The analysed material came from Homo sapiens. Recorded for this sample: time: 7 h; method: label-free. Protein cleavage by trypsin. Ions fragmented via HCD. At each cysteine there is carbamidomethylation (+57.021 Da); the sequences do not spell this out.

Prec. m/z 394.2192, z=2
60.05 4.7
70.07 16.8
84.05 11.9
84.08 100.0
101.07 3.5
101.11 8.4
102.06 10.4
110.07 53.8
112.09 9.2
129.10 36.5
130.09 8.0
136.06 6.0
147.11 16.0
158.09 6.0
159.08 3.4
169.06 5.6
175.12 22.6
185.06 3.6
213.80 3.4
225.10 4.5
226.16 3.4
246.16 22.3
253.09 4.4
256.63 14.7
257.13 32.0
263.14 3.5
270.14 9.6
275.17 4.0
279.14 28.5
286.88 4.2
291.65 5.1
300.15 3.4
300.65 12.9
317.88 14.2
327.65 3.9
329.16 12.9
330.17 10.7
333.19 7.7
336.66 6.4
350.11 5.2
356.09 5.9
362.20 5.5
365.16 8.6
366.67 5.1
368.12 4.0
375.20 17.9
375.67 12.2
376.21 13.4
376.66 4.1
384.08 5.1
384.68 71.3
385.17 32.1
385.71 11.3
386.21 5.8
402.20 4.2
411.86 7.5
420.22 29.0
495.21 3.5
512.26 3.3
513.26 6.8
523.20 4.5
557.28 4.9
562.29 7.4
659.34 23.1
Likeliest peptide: KPATDGAK (30%); KPAESQK (30%)
The fragments do not clearly separate these candidates.
Neutral mass: 786.424 Da
Matched peaks under the best match: 70.07: imm. P, 84.08: imm. K-NH3, 101.11: a1+, 129.10: y1-H2O+, 130.09: y1-NH3+, 147.11: y1+, 226.16: b2+, 257.13: b5++, 275.17: y3+, 330.17: y7++, 385.71: p-NH3++, 513.26: b5+, 562.29: y6+, 659.34: y7+